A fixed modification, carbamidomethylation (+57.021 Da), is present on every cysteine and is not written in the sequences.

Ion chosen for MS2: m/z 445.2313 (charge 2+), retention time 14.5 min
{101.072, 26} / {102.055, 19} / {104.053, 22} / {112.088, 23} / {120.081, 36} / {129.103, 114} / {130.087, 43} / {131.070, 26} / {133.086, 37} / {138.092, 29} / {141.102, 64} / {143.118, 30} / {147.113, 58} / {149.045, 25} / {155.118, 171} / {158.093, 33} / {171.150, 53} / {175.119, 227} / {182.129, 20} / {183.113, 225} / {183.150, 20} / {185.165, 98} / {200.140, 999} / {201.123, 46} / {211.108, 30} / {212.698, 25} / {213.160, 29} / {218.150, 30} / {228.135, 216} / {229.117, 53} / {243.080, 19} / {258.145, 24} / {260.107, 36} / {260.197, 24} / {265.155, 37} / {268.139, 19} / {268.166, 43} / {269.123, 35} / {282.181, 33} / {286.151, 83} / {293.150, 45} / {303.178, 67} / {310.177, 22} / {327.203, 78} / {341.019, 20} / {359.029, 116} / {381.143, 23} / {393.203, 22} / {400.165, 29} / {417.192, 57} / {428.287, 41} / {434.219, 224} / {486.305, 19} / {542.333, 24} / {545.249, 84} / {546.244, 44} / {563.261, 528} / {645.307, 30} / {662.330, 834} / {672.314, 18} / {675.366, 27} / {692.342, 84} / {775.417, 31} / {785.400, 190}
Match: NLVEMQR - confident
Modifications: none; Formula: C36H64N12O12S; Mass error: -0.8 ppm; Bond coverage: 6 of 6; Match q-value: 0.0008; Species: Homo sapiens; Stretches of unproven order: none
Interpreted peaks: 101.072 (immonium Q) | 102.055 (immonium E) | 104.053 (immonium M) | 112.088 (immonium R-NH3) | 158.093 (y1-NH3) | 175.119 (y1) | 185.165 (internal LV-CO) | 200.140 (a2) | 201.123 (internal VE-CO) | 211.108 (b2-NH3) | 213.160 (internal LV) | 228.135 (b2) | 229.117 (internal VE) | 260.107 (internal MQ) | 286.151 (y2-NH3) | 303.178 (y2) | 310.177 (b3-NH3) | 327.203 (b3) | 417.192 (y3-NH3) | 434.219 (y3) | 545.249 (y4-H2O) | 563.261 (y4) | 645.307 (y5-NH3) | 662.330 (y5) | 775.417 (y6)

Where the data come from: Species in the dataset: Homo sapiens and Mus musculus. Experimental condition: strain: SH-SY5Y; material: SH-SY5Y cells differentiated into neurons; genotype: wild type; treatment: anti-sacsin immunoprecipitation; extract: sacsin immunoprecipitation eluate; method: Q Exactive HF. Proteins were subjected to digestion with trypsin. Fragmentation was done with HCD.